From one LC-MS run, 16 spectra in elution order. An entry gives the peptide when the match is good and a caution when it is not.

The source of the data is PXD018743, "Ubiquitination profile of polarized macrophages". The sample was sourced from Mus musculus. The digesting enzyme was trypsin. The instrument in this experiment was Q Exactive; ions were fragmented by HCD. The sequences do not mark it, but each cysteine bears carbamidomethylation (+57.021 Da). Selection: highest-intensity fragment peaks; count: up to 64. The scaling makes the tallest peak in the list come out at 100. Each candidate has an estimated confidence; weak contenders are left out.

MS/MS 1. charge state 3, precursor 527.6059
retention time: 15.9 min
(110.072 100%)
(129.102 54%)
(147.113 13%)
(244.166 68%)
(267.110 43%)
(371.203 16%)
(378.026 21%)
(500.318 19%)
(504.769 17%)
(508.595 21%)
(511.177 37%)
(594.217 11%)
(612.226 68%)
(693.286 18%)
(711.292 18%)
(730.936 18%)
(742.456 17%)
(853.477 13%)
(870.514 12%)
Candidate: HEEDTVQK(+114.04)QKPK (0.85) / HEEDTVQKQK(+114.04)PK (0.15)
The peaks do not settle the modification site.
Mods: a diglycine remnant of ubiquitin on K8
Explained intensity: 85%
Protein's organism: Mus musculus
Ions assigned for the leading candidate:
147.11,y(1)
244.17,y(2)
500.32,y(4)
742.46,y(5)
870.51,y(6)
267.11,b(2)
511.18,b(4)
612.23,b(5)
711.29,b(6)
129.10,y(1)-H2O
594.22,b(5)-H2O
693.29,b(6)-H2O
371.20,int(QK(+114.04))
110.07,imm. H

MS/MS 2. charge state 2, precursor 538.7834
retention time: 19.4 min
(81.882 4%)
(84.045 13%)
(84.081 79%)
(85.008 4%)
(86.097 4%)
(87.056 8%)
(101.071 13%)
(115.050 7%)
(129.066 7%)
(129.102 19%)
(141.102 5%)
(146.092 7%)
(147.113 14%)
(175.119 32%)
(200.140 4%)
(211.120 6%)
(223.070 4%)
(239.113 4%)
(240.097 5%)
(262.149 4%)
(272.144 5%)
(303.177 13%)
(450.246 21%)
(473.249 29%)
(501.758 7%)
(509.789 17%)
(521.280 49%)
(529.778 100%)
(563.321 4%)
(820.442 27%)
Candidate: QQGK(+114.04)AFQR (0.99)
Mods: a diglycine remnant of ubiquitin on K4
Explained intensity: 54%
Protein's organism: Mus musculus
Ions assigned:
175.12,y(1)
303.18,y(2)
450.25,y(3)
521.28,y(4)
820.44,y(6)
239.11,b(2)-H2O
240.10,b(2)-NH3
101.07,a(1)
529.78,prec-H2O²⁺
84.05,imm. Q-NH3

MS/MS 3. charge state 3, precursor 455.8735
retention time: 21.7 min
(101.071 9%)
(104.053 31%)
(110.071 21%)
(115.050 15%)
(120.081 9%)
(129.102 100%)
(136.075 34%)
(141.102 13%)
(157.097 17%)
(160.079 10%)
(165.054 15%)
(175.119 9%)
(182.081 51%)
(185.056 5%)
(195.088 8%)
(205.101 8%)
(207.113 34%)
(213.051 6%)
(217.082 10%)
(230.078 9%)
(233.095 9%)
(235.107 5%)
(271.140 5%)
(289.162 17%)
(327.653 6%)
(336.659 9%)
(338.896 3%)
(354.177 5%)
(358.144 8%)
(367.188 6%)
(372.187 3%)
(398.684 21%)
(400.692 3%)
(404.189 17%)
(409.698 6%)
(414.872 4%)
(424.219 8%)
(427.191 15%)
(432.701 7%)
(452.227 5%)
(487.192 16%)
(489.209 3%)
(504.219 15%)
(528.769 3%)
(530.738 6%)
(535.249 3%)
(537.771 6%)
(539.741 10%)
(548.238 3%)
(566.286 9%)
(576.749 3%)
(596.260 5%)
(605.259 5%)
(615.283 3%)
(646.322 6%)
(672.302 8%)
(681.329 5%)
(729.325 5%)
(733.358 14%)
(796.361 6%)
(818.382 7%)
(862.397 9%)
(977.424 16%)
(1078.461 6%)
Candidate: GVMTDESK(+114.04)DNR (0.99)
Mods: a diglycine remnant of ubiquitin on K8
Explained intensity: 39%
Protein's organism: Mus musculus
Ions assigned:
175.12,y(1)
289.16,y(2)
404.19,y(3)
646.32,y(4)
733.36,y(5)
367.19,y(5)²⁺
862.40,y(6)
977.42,y(7)
489.21,y(7)²⁺
1078.46,y(8)
539.74,y(8)²⁺
605.26,y(9)²⁺
157.10,b(2)
504.22,b(5)
596.26,b(10)²⁺
530.74,y(8)-H2O²⁺
129.10,a(2)
104.05,imm. M

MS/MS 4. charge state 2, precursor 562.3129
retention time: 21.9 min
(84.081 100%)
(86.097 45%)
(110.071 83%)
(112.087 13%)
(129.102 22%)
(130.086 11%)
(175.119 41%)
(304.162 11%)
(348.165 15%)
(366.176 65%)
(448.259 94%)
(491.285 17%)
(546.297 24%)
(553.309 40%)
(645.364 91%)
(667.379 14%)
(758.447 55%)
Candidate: LDHIVK(+114.04)ER (0.99)
Mods: a diglycine remnant of ubiquitin on K6
Explained intensity: 78%
Protein's organism: Mus musculus
Ions assigned:
175.12,y(1)
304.16,y(2)
546.30,y(3)
645.36,y(4)
758.45,y(5)
448.26,y(6)²⁺
366.18,b(3)
348.17,b(3)-H2O
553.31,prec-H2O²⁺
86.10,imm. L/I
110.07,imm. H
112.09,imm. R-NH3

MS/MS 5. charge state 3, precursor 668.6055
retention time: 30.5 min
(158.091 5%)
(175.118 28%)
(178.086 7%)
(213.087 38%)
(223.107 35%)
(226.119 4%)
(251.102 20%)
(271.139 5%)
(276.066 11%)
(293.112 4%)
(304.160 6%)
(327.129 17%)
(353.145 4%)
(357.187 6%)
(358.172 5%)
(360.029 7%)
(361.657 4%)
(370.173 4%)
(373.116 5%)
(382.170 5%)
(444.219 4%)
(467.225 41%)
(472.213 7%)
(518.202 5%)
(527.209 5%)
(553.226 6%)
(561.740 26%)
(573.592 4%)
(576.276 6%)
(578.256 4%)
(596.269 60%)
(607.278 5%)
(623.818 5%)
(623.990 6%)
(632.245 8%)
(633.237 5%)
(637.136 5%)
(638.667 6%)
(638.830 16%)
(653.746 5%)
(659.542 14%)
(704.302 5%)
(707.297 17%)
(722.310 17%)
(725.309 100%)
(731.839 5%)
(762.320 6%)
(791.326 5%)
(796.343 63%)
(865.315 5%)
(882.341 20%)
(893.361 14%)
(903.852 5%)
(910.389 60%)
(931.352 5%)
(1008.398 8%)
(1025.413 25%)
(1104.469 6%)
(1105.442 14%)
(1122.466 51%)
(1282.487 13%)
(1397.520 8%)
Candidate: YSNK(+114.04)DCPDNAEEYER (0.99)
Mods: a diglycine remnant of ubiquitin on K4
Explained intensity: 86%
Protein's organism: Mus musculus
Ions assigned:
175.12,y(1)
304.16,y(2)
467.23,y(3)
596.27,y(4)
725.31,y(5)
796.34,y(6)
910.39,y(7)
1025.41,y(8)
1122.47,y(9)
561.74,y(9)²⁺
1282.49,y(10)
1397.52,y(11)
251.10,b(2)
607.28,b(4)
722.31,b(5)
361.66,b(5)²⁺
882.34,b(6)
158.09,y(1)-NH3
578.26,y(4)-H2O
707.30,y(5)-H2O
893.36,y(7)-NH3
1008.40,y(8)-NH3
1104.47,y(9)-H2O
1105.44,y(9)-NH3
553.23,y(9)-NH3²⁺
633.24,y(10)-NH3²⁺
704.30,b(5)-H2O
353.15,b(5)-NH3²⁺
865.32,b(6)-NH3
223.11,a(2)
213.09,int(PD)
276.07,int(DC)
293.11,int(EY)
327.13,int(PDN)
357.19,int(NK(+114.04))
358.17,int(K(+114.04)D)
373.12,int(DCP)
444.22,int(SNK(+114.04))
472.21,int(NK(+114.04)D)
518.20,int(K(+114.04)DC)
527.21,int(PDNAE)
632.25,int(NK(+114.04)DC)

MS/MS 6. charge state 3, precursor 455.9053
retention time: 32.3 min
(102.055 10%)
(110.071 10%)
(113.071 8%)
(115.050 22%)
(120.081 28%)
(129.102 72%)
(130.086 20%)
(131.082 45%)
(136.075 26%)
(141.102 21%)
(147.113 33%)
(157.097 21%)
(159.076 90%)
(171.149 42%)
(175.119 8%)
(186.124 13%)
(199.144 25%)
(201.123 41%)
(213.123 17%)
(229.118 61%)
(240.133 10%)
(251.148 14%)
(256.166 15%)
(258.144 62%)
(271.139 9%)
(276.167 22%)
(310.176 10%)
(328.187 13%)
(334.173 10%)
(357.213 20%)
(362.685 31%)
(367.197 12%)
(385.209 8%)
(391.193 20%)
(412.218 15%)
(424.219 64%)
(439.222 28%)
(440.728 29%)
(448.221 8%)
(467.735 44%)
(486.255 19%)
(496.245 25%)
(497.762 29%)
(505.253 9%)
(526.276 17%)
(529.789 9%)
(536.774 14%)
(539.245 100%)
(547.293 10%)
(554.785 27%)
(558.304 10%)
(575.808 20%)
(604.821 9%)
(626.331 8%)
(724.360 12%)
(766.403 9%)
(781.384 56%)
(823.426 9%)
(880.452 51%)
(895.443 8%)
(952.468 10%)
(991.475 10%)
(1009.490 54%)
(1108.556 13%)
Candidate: TGVVEVK(+114.04)DGGYK (0.99)
Mods: a diglycine remnant of ubiquitin on K7
Explained intensity: 71%
Protein's organism: Mus musculus
Ions assigned:
147.11,y(1)
310.18,y(2)
367.20,y(3)
424.22,y(4)
539.25,y(5)
781.38,y(6)
391.19,y(6)²⁺
880.45,y(7)
440.73,y(7)²⁺
1009.49,y(8)
505.25,y(8)²⁺
1108.56,y(9)
554.79,y(9)²⁺
159.08,b(2)
258.14,b(3)
357.21,b(4)
486.26,b(5)
129.10,y(1)-H2O
130.09,y(1)-NH3
991.48,y(8)-H2O
496.25,y(8)-H2O²⁺
240.13,b(3)-H2O
131.08,a(2)
115.05,int(GG)
157.10,int(GV)
171.15,int(VV-CO)
199.14,int(VV)
201.12,int(VE-CO)
229.12,int(VE)
256.17,int(GVV)
328.19,int(VVE)
385.21,int(GVVE)
102.06,imm. E
136.08,imm. Y

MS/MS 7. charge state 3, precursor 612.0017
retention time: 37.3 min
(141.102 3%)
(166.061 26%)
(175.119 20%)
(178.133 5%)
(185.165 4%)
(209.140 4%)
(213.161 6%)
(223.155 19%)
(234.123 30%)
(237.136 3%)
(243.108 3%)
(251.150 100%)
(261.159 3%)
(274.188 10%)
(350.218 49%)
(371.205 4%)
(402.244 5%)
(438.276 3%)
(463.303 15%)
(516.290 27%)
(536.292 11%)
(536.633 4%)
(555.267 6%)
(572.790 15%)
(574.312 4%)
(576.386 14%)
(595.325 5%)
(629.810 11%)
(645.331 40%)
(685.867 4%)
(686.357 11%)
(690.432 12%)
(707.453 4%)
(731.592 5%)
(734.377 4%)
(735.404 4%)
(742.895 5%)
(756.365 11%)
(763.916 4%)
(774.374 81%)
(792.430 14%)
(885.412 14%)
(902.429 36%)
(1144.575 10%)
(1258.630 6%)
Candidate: LHVLLNK(+114.04)QEENQVR (0.99)
Mods: a diglycine remnant of ubiquitin on K7
Explained intensity: 82%
Protein's organism: Mus musculus
Ions assigned:
175.12,y(1)
274.19,y(2)
402.24,y(3)
516.29,y(4)
645.33,y(5)
774.37,y(6)
902.43,y(7)
1144.58,y(8)
572.79,y(8)²⁺
629.81,y(9)²⁺
686.36,y(10)²⁺
742.90,y(11)²⁺
792.43,y(12)²⁺
574.31,y(13)³⁺
251.15,b(2)
350.22,b(3)
463.30,b(4)
576.39,b(5)
690.43,b(6)
756.37,y(6)-H2O
885.41,y(7)-NH3
734.38,y(11)-NH3²⁺
223.16,a(2)
185.17,int(VL-CO)
209.14,int(HV-CO)
213.16,int(VL)
237.14,int(HV)
243.11,int(NQ)
371.21,int(K(+114.04)Q)

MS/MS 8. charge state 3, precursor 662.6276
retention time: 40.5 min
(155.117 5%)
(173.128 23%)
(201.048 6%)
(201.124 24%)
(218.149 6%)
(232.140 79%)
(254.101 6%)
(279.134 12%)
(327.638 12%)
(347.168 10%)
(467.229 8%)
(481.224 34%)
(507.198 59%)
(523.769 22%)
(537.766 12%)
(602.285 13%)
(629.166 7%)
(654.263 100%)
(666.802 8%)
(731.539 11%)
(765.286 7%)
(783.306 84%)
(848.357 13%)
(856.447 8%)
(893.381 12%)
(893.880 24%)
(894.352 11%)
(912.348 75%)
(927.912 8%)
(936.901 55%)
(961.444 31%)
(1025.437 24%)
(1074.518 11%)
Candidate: LSK(+114.04)DKCDLEEFCDGR (0.65) / LSKDK(+114.04)CDLEEFCDGR (0.30)
The peaks do not settle the modification site.
Protein's organism: Mus musculus
Ions assigned for the leading candidate:
232.14,y(2)
347.17,y(3)
507.20,y(4)
254.10,y(4)²⁺
654.26,y(5)
327.64,y(5)²⁺
783.31,y(6)
912.35,y(7)
1025.44,y(8)
893.38,y(13)²⁺
936.90,y(14)²⁺
201.12,b(2)
961.44,b(7)
481.22,b(7)²⁺
1074.52,b(8)
537.77,b(8)²⁺
602.29,b(9)²⁺
666.80,b(10)²⁺
765.29,y(6)-H2O
894.35,y(7)-H2O
173.13,a(2)
893.88,y(13)²⁺ 13C

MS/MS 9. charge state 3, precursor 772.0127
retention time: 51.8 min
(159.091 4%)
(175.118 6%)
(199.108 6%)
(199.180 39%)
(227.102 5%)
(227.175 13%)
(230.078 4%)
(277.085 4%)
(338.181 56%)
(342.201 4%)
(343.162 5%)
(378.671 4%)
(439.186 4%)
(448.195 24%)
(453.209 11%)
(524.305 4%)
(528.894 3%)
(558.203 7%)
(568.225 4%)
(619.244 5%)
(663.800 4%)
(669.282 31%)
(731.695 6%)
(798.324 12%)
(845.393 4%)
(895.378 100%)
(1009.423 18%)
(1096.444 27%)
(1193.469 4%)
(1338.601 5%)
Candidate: ILDNLM(+15.99)EMK(+114.04)SNPETDDYR (0.85) / ILDNLMEM(+15.99)K(+114.04)SNPETDDYR (0.15)
The peaks do not settle the modification site.
Mods: oxidation on M6 and a diglycine remnant of ubiquitin on K9
Explained intensity: 92%
Protein's organism: Mus musculus
Ions assigned for the leading candidate:
175.12,y(1)
338.18,y(2)
453.21,y(3)
568.23,y(4)
669.28,y(5)
798.32,y(6)
895.38,y(7)
448.20,y(7)²⁺
1009.42,y(8)
1096.44,y(9)
1338.60,y(10)
227.18,b(2)
342.20,b(3)
845.39,b(7)
439.19,y(7)-H2O²⁺
199.18,a(2)
199.11,int(PE-CO)
227.10,int(PE)
230.08,int(DN)
277.09,int(M(+15.99)E)
343.16,int(LDN)
558.20,int(PETDD)

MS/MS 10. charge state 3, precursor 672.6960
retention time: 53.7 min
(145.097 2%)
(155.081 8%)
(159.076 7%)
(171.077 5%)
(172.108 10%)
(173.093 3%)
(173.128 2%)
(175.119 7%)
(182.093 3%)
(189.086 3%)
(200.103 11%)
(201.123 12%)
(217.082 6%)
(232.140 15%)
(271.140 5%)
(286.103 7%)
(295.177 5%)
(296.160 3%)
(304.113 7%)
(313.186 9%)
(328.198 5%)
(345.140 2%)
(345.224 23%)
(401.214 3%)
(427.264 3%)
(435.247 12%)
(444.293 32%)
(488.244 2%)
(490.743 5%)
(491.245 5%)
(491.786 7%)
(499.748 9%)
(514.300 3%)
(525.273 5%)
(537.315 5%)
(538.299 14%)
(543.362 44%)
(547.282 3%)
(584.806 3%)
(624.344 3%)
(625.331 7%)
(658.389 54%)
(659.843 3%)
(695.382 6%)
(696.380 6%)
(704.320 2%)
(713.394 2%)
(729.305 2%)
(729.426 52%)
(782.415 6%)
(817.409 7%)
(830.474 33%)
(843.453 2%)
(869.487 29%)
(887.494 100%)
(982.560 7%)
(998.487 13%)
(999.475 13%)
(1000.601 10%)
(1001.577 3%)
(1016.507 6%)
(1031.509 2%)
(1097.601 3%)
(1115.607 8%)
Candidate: QALK(+114.04)SASTDLGTADVVLGR (0.99)
Mods: a diglycine remnant of ubiquitin on K4
Explained intensity: 89%
Protein's organism: Mus musculus
Ions assigned:
175.12,y(1)
232.14,y(2)
345.22,y(3)
444.29,y(4)
543.36,y(5)
658.39,y(6)
729.43,y(7)
830.47,y(8)
887.49,y(9)
1115.61,y(11)
200.10,b(2)
313.19,b(3)
713.39,b(6)
1016.51,b(9)
328.20,y(3)-NH3
427.26,y(4)-NH3
869.49,y(9)-H2O
435.25,y(9)-H2O²⁺
982.56,y(10)-H2O
491.79,y(10)-H2O²⁺
1097.60,y(11)-H2O
182.09,b(2)-H2O
295.18,b(3)-H2O
296.16,b(3)-NH3
537.32,b(4)-H2O
538.30,b(4)-NH3
624.34,b(5)-H2O
625.33,b(5)-NH3
695.38,b(6)-H2O
782.42,b(7)-H2O
998.49,b(9)-H2O
999.48,b(9)-NH3
499.75,b(9)-H2O²⁺
584.81,b(11)-H2O²⁺
172.11,a(2)
145.10,int(TA-CO)
155.08,int(TA-H2O)
159.08,int(SA)
171.08,int(ST-H2O)
173.09,int(TA)
189.09,int(ST)
217.08,int(TD)
286.10,int(STD-H2O)
304.11,int(STD)
345.14,int(GTAD)
401.21,int(K(+114.04)SA)
488.24,int(K(+114.04)SAS)
514.30,int(ALK(+114.04)S)

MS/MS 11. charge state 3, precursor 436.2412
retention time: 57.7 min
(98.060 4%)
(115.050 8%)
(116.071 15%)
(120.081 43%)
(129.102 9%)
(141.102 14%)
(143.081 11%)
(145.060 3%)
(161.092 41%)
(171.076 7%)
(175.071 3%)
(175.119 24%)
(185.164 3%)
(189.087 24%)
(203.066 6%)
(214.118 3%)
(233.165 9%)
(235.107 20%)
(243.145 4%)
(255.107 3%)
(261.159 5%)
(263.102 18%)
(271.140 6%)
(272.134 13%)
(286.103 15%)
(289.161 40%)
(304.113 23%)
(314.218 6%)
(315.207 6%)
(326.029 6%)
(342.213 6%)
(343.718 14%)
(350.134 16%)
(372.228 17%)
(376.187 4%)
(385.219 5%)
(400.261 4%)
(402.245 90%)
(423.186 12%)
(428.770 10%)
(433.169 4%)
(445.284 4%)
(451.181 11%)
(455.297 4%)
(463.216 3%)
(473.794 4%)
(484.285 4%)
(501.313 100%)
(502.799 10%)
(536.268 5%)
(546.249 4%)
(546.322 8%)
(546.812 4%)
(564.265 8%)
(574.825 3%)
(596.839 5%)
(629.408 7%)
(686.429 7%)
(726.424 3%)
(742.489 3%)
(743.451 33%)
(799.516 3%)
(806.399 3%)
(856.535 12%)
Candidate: TSDFLK(+114.04)VLNR (0.99)
Mods: a diglycine remnant of ubiquitin on K6
Explained intensity: 79%
Protein's organism: Mus musculus
Ions assigned:
175.12,y(1)
289.16,y(2)
402.25,y(3)
501.31,y(4)
743.45,y(5)
372.23,y(5)²⁺
856.54,y(6)
428.77,y(6)²⁺
189.09,b(2)
304.11,b(3)
451.18,b(4)
564.27,b(5)
806.40,b(6)
272.13,y(2)-NH3
385.22,y(3)-NH3
484.29,y(4)-NH3
726.42,y(5)-NH3
171.08,b(2)-H2O
286.10,b(3)-H2O
433.17,b(4)-H2O
546.25,b(5)-H2O
161.09,a(2)
423.19,a(4)
536.27,a(5)
175.07,int(SD-CO)
203.07,int(SD)
233.17,int(FL-CO)
235.11,int(DF-CO)
261.16,int(FL)
263.10,int(DF)
314.22,int(K(+114.04)V-CO)
342.21,int(K(+114.04)V)
350.13,int(SDF)
376.19,int(DFL)
455.30,int(LK(+114.04)V)
463.22,int(SDFL)
120.08,imm. F

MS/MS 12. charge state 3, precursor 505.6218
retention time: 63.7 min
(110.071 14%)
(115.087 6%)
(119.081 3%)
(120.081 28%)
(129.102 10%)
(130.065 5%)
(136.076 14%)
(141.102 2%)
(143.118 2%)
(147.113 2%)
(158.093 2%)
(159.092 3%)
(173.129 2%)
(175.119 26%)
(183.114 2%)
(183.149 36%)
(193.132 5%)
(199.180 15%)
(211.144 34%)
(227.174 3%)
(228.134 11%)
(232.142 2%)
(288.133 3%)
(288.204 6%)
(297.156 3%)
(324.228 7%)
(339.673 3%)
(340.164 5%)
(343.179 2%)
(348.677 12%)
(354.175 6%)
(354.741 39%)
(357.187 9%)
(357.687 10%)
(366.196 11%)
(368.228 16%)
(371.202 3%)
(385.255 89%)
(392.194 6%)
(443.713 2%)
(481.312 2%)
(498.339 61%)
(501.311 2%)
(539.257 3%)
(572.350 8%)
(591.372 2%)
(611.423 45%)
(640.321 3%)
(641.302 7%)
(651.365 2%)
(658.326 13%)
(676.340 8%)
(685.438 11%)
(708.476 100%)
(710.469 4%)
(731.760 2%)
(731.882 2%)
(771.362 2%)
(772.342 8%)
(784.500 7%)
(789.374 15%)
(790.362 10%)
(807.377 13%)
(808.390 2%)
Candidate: QK(+114.04)FGTMPLLPIR (0.99)
Mods: a diglycine remnant of ubiquitin on K2
Explained intensity: 73%
Protein's organism: Mus musculus
Ions assigned:
175.12,y(1)
288.20,y(2)
385.26,y(3)
193.13,y(3)²⁺
498.34,y(4)
611.42,y(5)
708.48,y(6)
354.74,y(6)²⁺
371.20,b(2)
676.34,b(5)
807.38,b(6)
158.09,y(1)-NH3
368.23,y(3)-NH3
481.31,y(4)-NH3
354.18,b(2)-NH3
658.33,b(5)-H2O
789.37,b(6)-H2O
443.71,b(7)-H2O²⁺
183.15,int(PL-CO)
199.18,int(LL-CO)
211.14,int(PL)
227.17,int(LL)
324.23,int(PLL)
120.08,imm. F

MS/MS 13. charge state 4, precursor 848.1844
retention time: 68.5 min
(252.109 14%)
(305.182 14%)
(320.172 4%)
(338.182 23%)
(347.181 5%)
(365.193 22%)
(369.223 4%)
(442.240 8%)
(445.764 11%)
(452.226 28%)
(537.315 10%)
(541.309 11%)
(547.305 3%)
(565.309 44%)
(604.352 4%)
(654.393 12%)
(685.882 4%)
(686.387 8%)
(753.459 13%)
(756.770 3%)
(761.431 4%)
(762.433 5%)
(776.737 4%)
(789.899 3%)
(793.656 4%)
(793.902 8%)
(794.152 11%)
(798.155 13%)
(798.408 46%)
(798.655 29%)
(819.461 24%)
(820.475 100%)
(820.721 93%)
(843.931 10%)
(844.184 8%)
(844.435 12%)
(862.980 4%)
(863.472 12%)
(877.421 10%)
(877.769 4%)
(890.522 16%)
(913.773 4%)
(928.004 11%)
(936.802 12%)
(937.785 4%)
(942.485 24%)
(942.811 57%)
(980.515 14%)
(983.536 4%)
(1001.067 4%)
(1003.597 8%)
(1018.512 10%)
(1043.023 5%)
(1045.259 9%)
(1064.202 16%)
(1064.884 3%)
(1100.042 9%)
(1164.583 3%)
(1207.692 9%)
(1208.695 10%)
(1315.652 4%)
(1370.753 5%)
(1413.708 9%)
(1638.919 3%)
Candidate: TVHNIPVTSNKDDDESPGLYGFLHVIVHSAK (0.99)
Mods: none
Explained intensity: 49%
Protein's organism: Mus musculus
Ions assigned:
305.18,y(3)
442.24,y(4)
541.31,y(5)
654.39,y(6)
753.46,y(7)
890.52,y(8)
445.76,y(8)²⁺
1003.60,y(9)
1207.69,y(11)
604.35,y(11)²⁺
1370.75,y(12)
685.88,y(12)²⁺
819.46,y(15)²⁺
862.98,y(16)²⁺
1100.04,y(20)²⁺
942.49,y(26)³⁺
798.16,y(29)⁴⁺
338.18,b(3)
452.23,b(4)
565.31,b(5)
761.43,b(7)
320.17,b(3)-H2O
547.31,b(5)-H2O
537.32,a(5)
843.93,prec-NH3⁴⁺
365.19,int(HNI)
798.41,y(29)⁴⁺ 13C
798.66,y(29)⁴⁺ 13C2
844.18,prec-NH3⁴⁺ 13C
844.44,prec-NH3⁴⁺ 13C2
1208.70,y(11) 13C

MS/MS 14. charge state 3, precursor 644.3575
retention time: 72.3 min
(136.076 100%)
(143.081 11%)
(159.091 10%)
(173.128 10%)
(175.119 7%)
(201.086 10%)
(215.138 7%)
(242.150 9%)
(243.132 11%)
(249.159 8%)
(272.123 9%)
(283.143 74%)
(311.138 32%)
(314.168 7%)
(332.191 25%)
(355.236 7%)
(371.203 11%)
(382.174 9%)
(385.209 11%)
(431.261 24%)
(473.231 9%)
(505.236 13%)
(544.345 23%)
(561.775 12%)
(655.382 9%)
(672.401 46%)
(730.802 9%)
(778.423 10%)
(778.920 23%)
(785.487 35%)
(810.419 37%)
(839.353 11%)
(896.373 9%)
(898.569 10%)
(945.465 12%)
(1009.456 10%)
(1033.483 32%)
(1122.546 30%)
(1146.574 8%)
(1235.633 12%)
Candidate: GAK(+114.04)FLSDAEIIQLVNAK (0.90)
Mods: a diglycine remnant of ubiquitin on K3
Explained intensity: 31%
Protein's organism: Mus musculus
Ions assigned:
332.19,y(3)
431.26,y(4)
544.35,y(5)
672.40,y(6)
785.49,y(7)
898.57,y(8)
371.20,b(3)
1033.48,b(9)
1146.57,b(10)
655.38,y(6)-NH3
314.17,int(AEI)
355.24,int(IIQ)

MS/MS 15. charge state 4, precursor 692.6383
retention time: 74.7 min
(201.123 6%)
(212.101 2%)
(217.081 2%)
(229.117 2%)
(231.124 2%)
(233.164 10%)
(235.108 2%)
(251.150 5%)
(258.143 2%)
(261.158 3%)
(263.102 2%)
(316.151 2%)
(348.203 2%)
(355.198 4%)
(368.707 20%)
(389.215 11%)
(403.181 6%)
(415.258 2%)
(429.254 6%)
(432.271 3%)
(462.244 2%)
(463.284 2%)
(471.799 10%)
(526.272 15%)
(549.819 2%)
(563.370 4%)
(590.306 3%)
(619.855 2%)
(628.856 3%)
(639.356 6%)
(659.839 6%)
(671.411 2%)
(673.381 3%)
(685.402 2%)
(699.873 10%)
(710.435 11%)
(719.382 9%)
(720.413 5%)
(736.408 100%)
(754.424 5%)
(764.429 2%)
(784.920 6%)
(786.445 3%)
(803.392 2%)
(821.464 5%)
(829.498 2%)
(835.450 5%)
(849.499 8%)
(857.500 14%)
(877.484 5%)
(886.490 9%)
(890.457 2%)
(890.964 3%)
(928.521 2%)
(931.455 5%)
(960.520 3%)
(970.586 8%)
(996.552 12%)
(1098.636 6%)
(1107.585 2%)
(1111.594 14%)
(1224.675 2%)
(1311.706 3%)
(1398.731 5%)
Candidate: ALKHLFFIQTGISSIDFIPLHNQK (0.99)
Mods: none
Explained intensity: 84%
Protein's organism: Mus musculus
Ions assigned:
389.22,y(3)
526.27,y(4)
639.36,y(5)
736.41,y(6)
368.71,y(6)²⁺
849.50,y(7)
996.55,y(8)
1111.59,y(9)
1224.68,y(10)
1311.71,y(11)
1398.73,y(12)
699.87,y(12)²⁺
784.92,y(14)²⁺
835.45,y(15)²⁺
563.37,b(5)
710.44,b(6)
857.50,b(7)
429.25,b(7)²⁺
970.59,b(8)
1098.64,b(9)
549.82,b(9)²⁺
628.86,b(11)²⁺
685.40,b(12)²⁺
886.49,b(16)²⁺
258.14,y(2)-NH3
719.38,y(6)-NH3
890.46,y(16)-H2O²⁺
890.96,y(16)-NH3²⁺
432.27,b(4)-H2O
619.86,b(11)-H2O²⁺
720.41,b(13)-NH3²⁺
877.48,b(16)-H2O²⁺
201.12,int(IS)
229.12,int(ID)
233.16,int(LF-CO)
235.11,int(DF-CO)
251.15,int(HL)
261.16,int(LF)
263.10,int(DF)
316.15,int(SID)
348.20,int(PLH)
403.18,int(SSID)
462.24,int(PLHN)
590.31,int(PLHNQ)

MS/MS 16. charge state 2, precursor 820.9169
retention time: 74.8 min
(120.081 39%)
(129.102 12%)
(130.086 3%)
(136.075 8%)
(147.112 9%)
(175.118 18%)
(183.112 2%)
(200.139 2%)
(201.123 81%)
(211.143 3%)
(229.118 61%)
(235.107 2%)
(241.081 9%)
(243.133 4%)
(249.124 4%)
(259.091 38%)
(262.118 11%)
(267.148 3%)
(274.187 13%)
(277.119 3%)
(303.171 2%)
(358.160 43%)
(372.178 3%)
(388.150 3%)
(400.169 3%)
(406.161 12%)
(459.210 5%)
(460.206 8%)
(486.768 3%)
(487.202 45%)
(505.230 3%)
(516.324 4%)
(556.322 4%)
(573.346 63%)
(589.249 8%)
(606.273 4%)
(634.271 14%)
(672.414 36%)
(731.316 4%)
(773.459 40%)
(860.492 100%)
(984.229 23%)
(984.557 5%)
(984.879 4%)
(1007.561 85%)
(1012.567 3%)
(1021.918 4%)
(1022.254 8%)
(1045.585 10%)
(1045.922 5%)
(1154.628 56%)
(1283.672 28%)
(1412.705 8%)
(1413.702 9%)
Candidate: DLEEFFSTVGK(+114.04)VR (0.99)
Mods: a diglycine remnant of ubiquitin on K11
Explained intensity: 85%
Protein's organism: Mus musculus
Ions assigned:
175.12,y(1)
274.19,y(2)
516.32,y(3)
573.35,y(4)
672.41,y(5)
773.46,y(6)
860.49,y(7)
1007.56,y(8)
1154.63,y(9)
1283.67,y(10)
1412.71,y(11)
229.12,b(2)
358.16,b(3)
487.20,b(4)
634.27,b(5)
556.32,y(4)-NH3
201.12,a(2)
459.21,a(4)
606.27,a(5)
235.11,int(FS)
241.08,int(EE-H2O)
243.13,int(LE)
249.12,int(EF-CO)
259.09,int(EE)
277.12,int(EF)
372.18,int(LEE)
388.15,int(EEF-H2O)
406.16,int(EEF)
120.08,imm. F
1413.70,y(11) 13C